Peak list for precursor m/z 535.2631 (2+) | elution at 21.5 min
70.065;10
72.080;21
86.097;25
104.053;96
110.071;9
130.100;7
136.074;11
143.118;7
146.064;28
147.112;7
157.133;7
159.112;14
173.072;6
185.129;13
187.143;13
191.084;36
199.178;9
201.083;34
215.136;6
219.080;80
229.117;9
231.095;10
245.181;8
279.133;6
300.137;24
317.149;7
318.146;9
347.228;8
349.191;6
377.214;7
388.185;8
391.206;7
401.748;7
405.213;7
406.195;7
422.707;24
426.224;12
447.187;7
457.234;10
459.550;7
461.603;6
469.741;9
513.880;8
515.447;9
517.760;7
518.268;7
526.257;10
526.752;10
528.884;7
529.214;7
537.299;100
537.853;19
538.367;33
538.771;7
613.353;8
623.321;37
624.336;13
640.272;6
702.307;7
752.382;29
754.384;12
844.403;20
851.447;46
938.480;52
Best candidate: MSVEFEVTK
How sure: 0.99
Other contenders: -
Mods: none
Chemical formula: C47H76N10O16S
Theoretical neutral mass: 1068.5161 Da
Precursor mass error: -4.2 ppm
Explained intensity: 43%
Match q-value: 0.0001
Observed mass: 1068.512 Da
Fragment ions: 104.053 (imm M) | 219.080 (b2) | 938.480 (y8) | 851.447 (y7) | 191.084 (a2) | 752.382 (y6) | 300.137 (b3-H2O) | 72.080 (imm V) | 426.224 (y7^2+) | 526.257 (precursor-H2O^2+) | 526.752 (precursor-NH3^2+) | 229.117 (int(VE)) | 318.146 (b3) | 469.741 (y8^2+) | 347.228 (y3) | 447.187 (b4) | 147.112 (y1)

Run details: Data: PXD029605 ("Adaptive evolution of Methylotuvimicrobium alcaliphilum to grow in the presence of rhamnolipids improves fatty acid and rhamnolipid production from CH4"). Sample from Methylotuvimicrobium alcaliphilum 20Z. The sample: material: cells; medium: Pi medium with methane. Protease: trypsin. Tandem mass spectra were obtained on 6550 iFunnel Q-TOF LC/MS.